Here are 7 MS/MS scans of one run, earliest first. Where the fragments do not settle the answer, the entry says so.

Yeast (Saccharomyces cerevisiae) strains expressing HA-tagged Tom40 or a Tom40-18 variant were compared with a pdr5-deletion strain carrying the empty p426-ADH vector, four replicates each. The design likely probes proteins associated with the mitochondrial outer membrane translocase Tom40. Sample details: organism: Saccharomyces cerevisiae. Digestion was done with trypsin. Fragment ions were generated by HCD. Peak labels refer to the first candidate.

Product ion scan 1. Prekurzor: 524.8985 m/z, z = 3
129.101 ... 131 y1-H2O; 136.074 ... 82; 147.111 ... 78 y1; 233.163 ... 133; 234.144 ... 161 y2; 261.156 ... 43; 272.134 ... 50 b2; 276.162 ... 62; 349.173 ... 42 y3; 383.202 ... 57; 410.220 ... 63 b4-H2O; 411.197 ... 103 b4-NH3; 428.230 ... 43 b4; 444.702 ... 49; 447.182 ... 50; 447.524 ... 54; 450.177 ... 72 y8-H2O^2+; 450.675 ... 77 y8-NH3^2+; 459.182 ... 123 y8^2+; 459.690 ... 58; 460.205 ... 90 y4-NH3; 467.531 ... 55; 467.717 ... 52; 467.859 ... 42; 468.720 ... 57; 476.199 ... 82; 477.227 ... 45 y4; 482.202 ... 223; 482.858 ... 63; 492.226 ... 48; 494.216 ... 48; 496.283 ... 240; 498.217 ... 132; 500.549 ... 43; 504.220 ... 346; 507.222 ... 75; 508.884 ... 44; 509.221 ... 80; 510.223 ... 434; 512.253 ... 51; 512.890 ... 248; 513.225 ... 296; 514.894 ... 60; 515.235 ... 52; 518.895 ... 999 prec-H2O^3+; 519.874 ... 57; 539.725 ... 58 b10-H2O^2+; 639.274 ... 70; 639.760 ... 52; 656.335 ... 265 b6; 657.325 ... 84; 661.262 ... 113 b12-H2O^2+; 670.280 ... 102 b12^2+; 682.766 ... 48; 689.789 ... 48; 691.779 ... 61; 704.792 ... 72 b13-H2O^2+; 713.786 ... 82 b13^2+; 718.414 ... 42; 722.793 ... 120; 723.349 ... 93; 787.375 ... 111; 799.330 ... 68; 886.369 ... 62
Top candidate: RDGVLDSVTDQDSK and a calcium ion in place of two protons (+37.947 Da), position not fixed by the fragments (strong, 90%)

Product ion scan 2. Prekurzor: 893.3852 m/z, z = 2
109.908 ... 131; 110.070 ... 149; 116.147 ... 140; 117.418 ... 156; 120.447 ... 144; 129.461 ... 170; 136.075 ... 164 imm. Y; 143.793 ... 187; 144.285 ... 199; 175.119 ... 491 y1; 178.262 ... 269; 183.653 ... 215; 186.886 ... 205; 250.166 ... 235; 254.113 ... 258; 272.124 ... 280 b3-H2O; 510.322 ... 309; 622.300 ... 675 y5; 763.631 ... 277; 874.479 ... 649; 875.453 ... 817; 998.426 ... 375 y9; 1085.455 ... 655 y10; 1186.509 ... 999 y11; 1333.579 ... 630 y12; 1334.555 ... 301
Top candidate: TTSYFTSSSSN(+0.98)NTTMR (strong, 85%)

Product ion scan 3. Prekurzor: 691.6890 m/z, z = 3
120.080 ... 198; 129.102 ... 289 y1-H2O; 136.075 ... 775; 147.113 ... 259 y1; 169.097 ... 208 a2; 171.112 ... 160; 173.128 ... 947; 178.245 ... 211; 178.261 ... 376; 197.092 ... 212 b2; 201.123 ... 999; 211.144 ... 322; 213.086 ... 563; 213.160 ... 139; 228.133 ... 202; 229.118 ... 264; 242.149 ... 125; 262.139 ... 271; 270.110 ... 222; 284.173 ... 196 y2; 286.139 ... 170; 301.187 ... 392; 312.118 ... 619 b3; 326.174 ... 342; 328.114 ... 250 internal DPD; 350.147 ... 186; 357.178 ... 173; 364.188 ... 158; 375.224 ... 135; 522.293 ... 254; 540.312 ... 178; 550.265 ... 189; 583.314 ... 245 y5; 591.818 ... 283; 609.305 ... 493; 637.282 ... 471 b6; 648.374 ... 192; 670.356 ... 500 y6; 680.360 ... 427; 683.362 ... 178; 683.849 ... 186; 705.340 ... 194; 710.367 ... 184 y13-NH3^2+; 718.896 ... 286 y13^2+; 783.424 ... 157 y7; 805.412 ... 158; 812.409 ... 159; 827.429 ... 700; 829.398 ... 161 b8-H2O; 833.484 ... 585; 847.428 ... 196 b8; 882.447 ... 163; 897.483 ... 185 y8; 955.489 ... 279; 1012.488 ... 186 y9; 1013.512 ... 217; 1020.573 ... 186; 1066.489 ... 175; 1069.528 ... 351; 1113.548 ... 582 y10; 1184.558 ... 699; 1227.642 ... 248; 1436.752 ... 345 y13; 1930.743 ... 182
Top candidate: (+42.01)-GPDPDIPLITDNLSGIEHK (strong, 85%)

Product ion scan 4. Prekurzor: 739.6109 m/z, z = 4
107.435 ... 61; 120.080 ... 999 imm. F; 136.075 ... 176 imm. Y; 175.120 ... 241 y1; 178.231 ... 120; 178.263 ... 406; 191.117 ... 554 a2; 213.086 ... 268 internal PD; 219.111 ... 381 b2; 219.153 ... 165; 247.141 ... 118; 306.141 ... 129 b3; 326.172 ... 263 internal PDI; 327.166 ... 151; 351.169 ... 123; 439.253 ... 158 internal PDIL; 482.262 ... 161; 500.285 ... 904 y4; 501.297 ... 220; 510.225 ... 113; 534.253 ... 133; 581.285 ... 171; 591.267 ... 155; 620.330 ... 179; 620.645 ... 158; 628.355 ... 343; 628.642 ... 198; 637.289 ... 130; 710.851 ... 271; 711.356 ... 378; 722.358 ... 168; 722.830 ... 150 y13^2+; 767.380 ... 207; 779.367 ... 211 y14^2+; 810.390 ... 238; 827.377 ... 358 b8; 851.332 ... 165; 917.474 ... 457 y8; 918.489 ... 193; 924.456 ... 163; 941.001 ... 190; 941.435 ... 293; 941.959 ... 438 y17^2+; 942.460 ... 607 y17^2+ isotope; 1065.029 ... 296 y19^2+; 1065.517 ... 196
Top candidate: FASAGYMVFVPDILFGDAISSDKPIDR, carrying an aluminium ion in place of three protons (+23.958 Da) at an undetermined site (weak, 40%)

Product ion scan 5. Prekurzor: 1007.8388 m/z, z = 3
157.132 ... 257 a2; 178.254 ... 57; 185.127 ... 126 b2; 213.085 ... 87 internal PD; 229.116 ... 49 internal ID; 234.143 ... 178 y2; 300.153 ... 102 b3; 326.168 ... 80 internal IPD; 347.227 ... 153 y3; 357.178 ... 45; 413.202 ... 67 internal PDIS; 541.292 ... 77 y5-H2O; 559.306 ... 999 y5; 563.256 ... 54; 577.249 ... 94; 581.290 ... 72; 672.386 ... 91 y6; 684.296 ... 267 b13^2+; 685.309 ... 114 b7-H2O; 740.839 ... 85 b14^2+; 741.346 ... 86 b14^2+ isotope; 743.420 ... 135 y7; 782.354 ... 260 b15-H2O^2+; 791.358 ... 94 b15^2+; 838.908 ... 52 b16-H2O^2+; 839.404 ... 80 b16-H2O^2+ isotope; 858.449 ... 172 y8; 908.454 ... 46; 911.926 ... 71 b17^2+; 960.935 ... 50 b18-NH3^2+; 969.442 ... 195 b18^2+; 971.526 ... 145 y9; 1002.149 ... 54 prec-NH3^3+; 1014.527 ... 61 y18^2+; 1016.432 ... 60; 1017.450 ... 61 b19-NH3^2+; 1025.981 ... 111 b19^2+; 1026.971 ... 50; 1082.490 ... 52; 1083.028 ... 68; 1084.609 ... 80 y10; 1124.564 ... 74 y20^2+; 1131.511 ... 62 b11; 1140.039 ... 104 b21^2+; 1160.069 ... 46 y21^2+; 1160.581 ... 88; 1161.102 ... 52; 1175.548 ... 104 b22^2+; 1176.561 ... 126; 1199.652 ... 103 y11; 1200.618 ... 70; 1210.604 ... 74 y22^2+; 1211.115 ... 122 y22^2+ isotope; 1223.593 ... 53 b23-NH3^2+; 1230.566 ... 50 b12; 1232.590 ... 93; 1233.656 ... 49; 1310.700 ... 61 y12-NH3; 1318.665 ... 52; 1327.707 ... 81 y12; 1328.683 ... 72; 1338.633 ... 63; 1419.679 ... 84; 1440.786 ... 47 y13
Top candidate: AIDSSQTAGYHVDLTIQDLLDAIPDISK and a sodium ion in place of a proton (+21.982 Da), position not fixed by the fragments (strong, 90%)

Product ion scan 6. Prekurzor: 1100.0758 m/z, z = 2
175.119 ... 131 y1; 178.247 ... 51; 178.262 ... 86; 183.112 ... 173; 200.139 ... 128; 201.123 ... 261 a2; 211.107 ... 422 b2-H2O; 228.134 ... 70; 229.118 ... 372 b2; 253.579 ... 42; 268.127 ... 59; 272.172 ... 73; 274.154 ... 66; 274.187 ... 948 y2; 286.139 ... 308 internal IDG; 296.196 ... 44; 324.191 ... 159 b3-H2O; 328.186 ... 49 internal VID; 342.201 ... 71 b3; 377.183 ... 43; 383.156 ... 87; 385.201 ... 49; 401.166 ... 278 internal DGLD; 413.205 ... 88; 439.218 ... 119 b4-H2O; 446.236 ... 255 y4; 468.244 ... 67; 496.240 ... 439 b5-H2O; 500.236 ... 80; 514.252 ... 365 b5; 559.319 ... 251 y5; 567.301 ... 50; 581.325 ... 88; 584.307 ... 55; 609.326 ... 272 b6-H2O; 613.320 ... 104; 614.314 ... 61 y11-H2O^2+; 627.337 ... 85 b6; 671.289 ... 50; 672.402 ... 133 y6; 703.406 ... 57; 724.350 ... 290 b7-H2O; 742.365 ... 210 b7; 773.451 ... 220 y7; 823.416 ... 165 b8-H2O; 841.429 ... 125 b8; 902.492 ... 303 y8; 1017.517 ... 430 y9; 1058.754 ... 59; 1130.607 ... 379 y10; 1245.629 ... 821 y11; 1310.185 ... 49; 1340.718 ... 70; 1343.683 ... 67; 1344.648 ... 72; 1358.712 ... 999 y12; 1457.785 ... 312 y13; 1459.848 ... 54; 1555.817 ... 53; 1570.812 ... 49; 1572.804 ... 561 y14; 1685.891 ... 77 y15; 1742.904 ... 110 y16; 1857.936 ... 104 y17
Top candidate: (+42.01)-SVIDGLDVLDLDETILGDVR (weak, 55%)

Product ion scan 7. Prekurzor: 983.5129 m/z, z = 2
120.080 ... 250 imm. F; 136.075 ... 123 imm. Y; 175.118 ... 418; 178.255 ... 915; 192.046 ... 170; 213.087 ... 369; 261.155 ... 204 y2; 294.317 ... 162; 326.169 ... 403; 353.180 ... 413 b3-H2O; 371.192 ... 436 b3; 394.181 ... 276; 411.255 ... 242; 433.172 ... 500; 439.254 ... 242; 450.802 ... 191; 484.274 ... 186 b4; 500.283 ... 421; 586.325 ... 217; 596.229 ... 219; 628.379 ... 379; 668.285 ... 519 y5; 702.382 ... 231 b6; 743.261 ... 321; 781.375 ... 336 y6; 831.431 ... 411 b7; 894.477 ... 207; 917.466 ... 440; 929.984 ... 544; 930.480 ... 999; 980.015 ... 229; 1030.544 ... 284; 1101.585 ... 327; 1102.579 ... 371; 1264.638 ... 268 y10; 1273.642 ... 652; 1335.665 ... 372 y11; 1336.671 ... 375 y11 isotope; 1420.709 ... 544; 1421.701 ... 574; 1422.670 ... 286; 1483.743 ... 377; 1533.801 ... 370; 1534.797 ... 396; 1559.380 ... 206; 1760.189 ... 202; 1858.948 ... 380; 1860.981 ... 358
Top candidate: (+42.01)-LSQLFAEIQLIYDENK (strong, 85%)